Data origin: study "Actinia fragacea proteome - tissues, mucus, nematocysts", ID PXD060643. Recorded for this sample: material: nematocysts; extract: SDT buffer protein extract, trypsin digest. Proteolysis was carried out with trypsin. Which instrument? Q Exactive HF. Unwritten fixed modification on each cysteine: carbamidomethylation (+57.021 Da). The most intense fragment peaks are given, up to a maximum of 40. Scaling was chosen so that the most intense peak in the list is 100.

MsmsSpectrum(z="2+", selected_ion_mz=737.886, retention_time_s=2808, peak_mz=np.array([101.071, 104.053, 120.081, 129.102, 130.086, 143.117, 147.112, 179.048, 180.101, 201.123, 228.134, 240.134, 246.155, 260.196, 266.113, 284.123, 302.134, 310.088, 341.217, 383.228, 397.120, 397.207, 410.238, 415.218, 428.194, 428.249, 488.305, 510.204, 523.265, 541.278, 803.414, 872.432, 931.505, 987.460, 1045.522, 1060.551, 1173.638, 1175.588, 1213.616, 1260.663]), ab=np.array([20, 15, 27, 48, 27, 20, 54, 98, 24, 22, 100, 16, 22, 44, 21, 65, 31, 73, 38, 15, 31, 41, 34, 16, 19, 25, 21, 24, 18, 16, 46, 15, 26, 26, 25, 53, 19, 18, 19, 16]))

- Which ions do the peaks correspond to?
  {"y1 +K": 147.112, "y2 +L": 260.196, "y4 +VE": 488.305, "y7 +AED": 803.414, "y8 +K": 931.505, "y9 +E": 1060.551, "y10 +I": 1173.638, "y11 +S": 1260.663, "b3 +(ac)-ATS": 302.134, "b4 +I": 415.218, "b8": 872.432, "b9 +D": 987.460, "y1-H2O": 129.102, "y1-NH3": 130.086, "b3-H2O": 284.123, "b4-H2O": 397.207}

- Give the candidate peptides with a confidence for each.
  (ac)-ATSIEKAEDVELK (0.99)

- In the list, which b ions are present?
  b3, b4, b8 and b9.

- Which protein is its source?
  FERM domain-containing protein 8 (LOC116297022, A0A6P8I7H7, Actinia tenebrosa), residues 29 to 41.